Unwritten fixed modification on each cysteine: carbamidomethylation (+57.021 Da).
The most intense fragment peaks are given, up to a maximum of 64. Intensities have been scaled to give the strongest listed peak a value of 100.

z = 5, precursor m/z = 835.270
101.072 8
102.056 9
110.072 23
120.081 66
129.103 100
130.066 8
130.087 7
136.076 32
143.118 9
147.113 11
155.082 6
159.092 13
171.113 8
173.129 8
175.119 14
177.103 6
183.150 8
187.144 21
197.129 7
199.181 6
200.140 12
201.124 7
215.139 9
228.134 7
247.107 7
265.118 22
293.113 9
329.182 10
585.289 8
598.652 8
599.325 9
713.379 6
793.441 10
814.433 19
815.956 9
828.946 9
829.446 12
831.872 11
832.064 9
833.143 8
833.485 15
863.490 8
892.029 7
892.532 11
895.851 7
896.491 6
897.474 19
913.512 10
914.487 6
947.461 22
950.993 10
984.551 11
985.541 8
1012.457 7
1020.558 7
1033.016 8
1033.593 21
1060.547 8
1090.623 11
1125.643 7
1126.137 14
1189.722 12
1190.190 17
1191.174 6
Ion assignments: 147.113 y1, 585.289 y5, 713.379 y6, 814.433 y7, 913.512 y8, 828.946 y16++, 897.474 y17++, 598.652 y17+++, 892.029 b16++, 1033.593 b19++, 1125.643 b21++, 895.851 b25+++, 1020.558 b29+++, 129.103 y1-H2O, 130.087 y1-NH3, 101.072 Imm-Q, 102.056 Imm-E, 110.072 Imm-H, 136.076 Imm-Y, 829.446 y16++ isotope, 892.532 b16++ isotope, 1126.137 b21++ isotope
Best hit: STITSREIQTAVRLLLPGELAKHAVSEGTKAVTKYTSSK picked at isotope +1
Match probability: 90%
Modifications: none
Calculated monoisotopic mass: 4170.3012 Da
Matched intensity: 43%
Cleavages seen: 12 of 38
Order taken from the database: S1-L16, P17-E19, L20-A21, A24-V25, S26-T29, K30-A31, Y35-S38

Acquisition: Taxon: Homo sapiens. Recorded for this sample: material: peripheral blood mononuclear cells; treatment: inflammatory stimulation; extract: nuclear proteins; method: Q Exactive LC-MS/MS. The peptides result from digestion with trypsin. Tandem mass spectra were obtained by HCD.